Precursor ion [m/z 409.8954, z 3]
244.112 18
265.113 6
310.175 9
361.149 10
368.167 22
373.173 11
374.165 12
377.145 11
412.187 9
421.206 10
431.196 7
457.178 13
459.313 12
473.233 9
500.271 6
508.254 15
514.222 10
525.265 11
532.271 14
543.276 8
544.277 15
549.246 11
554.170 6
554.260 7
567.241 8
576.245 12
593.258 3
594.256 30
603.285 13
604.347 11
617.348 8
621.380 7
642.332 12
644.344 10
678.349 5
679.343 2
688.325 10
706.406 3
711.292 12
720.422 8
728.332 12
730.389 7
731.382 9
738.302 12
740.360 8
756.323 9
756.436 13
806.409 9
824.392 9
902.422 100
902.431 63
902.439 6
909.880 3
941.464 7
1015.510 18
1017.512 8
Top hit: IVLGDKEYYK
Match probability: 0.90
Alternatives: none in contention
Mods: none | Chemical formula: C58H90N12O17 | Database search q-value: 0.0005 | Protein match: Xylose isomerase (xylA, A0A1J7CRB4) | Protein's organism: Flavobacterium johnsoniae | Neutral mass: 1226.664 Da | Order not shown by the fragments: I1-V2, G4-D5, K6-E7, Y9-K10
Peaks accounted for: y2 310.175 | y3 473.233 | y5 730.389 | y7 902.422 | y8 1015.510 | y8 2+ 508.254 | b9-H2O 2+ 532.271 | internal DKE 373.173 | internal KEY 421.206

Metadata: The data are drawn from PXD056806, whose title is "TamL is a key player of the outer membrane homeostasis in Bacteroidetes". The sample was sourced from Flavobacterium johnsoniae. Experimental condition: medium: CYE medium. Digested with trypsin. The experiment used timsTOF Pro as its mass spectrometer.